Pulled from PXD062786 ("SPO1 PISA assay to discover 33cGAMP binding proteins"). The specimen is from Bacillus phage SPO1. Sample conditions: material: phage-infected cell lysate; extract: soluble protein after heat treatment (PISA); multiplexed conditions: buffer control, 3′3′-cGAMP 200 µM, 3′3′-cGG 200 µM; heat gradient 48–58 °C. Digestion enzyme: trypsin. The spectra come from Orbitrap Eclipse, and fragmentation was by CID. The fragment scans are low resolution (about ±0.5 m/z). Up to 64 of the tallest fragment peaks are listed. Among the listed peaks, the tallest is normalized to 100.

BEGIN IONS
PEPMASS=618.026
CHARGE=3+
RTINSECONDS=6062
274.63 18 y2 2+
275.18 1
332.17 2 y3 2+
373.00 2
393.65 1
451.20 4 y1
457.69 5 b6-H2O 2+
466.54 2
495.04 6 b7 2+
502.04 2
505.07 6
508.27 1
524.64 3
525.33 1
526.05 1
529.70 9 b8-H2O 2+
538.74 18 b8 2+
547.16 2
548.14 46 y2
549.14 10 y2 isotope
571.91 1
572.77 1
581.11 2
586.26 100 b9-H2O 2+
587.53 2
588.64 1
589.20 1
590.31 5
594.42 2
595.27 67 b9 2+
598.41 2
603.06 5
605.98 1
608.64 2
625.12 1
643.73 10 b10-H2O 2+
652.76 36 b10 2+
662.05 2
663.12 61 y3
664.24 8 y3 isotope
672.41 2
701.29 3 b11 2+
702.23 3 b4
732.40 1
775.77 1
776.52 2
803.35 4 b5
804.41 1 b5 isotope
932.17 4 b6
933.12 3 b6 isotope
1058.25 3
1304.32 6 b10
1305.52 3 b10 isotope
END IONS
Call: (+304.21)-GQVLTEGSIDPK(+304.21), 0.99
Formula: C69[13C]14H140N16[15N]4O26
Share of listed intensity explained: 88%
Cleavages seen: 8 of 11
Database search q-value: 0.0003
Residues the ladder does not order: G1-L4